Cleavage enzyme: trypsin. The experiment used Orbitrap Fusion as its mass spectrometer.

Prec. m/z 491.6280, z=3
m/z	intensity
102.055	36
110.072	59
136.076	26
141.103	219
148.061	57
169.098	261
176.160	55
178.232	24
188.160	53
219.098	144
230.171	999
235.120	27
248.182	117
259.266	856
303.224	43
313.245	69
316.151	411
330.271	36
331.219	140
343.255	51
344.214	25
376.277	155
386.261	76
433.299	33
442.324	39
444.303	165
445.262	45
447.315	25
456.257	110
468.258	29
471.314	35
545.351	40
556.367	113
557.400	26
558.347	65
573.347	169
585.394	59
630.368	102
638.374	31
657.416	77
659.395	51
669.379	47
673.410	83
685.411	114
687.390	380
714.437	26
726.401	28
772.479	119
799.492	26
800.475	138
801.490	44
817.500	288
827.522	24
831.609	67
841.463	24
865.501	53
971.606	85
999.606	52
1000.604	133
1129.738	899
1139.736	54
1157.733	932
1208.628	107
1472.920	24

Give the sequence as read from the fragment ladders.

The neutral mass calculated from the precursor m/z 491.6280 and charge 3+ is 1471.862 Da.

For the y series, read from the C-terminus and start from water plus a proton (19.018):
y1 148.061: +129.043 = E
y2 219.098: +71.037 = A
y3 316.151: +97.053 = P
y4 673.410: +357.259 = K(+229.16)
Step from the final y ion to the whole peptide (MH+): 799.46 = unidentified residues

b ladder, starting at 1.007 for a proton, read from the N-terminus:
b1 331.219: +330.212 = T with the terminal +229.16
b2 444.303: +113.084 = L/I
b3 573.347: +129.044 = E
b4 630.368: +57.021 = G
b5 687.390: +57.022 = G
b6 800.475: +113.085 = L/I
b7 1157.733: +357.258 = K(+229.16)
How far from the last b ion to MH+ minus water? 297.13 = unidentified residues

Match: (tmt)-TLEGGLK(tmt)PAE, calculated mass 1471.865 Da. The mass differences alone cannot distinguish L from I.

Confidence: high
Annotation: imm(E) = 102.055, y1 = 148.061, y2 = 219.098, whole tag = 230.171, a1 = 303.224, y3 = 316.151, b1 = 331.219, b2 = 444.303, a3 = 545.351, b3 = 573.347, int. GGLK(tmt) = 585.394, b4 = 630.368, a5 = 659.395, b5-H2O = 669.379, y4 = 673.410, b5 = 687.390, a6 = 772.479, b6 = 800.475, a7 = 1129.738, b7 = 1157.733